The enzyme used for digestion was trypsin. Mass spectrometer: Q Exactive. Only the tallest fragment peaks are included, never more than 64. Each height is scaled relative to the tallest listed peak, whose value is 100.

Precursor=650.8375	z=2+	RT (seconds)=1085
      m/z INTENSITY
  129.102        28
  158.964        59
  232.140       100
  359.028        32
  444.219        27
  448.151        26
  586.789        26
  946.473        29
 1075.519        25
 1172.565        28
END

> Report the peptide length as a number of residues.
11 residues in total.

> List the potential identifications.
KPEC(cam)TIKPN(deam)GR
P(correct): 99%
Also possible: nothing close

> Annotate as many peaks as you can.
y2 at 232.140; y4 at 444.219; y8 at 946.473; y9 at 1075.519; y10 at 1172.565; y10++ at 586.789

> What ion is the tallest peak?
m/z 232.140 is due to y2, that is, the last 2 residues (GR), charge 1+.

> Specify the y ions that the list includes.
y2, y4, y8, y9 and y10.

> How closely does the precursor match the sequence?
Using the theoretical m/z of 650.8375, one obtains an error of -0.1 ppm.